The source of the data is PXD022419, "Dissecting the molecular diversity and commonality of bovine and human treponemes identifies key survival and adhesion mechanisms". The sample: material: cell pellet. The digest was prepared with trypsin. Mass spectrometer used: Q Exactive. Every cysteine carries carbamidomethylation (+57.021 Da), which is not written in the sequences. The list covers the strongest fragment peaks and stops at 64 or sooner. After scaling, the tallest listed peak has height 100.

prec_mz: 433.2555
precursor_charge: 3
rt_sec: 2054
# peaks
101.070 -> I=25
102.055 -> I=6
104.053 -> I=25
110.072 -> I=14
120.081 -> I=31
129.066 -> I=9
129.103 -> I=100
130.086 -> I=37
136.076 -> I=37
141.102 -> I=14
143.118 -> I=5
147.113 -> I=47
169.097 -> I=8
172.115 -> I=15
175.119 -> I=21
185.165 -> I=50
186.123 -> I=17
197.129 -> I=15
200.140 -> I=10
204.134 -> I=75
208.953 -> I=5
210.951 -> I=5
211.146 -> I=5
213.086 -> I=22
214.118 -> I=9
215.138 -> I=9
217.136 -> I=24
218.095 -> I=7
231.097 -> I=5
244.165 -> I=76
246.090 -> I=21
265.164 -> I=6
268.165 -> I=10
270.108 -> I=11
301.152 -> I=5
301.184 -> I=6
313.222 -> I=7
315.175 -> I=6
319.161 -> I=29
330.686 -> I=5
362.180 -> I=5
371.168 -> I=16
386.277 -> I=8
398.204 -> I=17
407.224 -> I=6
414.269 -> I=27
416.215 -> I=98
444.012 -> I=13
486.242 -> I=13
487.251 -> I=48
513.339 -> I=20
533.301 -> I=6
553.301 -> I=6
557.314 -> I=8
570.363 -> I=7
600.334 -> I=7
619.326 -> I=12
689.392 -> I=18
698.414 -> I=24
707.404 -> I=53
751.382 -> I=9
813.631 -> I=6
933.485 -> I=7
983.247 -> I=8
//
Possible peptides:
1. KATLVGQLAPDGK, probability 99%
Modifications: none | Elemental formula: C57H100N16O18 | Monoisotopic mass: 1296.7402 Da | Explained intensity: 48% | Bonds covered: 11 of 12 | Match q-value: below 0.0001 | Measured neutral mass: 1296.745 Da | Order not shown by the fragments: K1-A2
Matched peaks:
147.11 → y(1)
204.13 → y(2)
319.16 → y(3)
416.22 → y(4)
487.25 → y(5)
600.33 → y(6)
200.14 → b(2)
301.18 → b(3)
414.27 → b(4)
513.34 → b(5)
570.36 → b(6)
698.41 → b(7)
129.10 → y(1)-H2O
130.09 → y(1)-NH3
186.12 → y(2)-H2O
301.15 → y(3)-H2O
398.20 → y(4)-H2O
386.28 → a(4)
270.11 → internal PDG
101.07 → imm. Q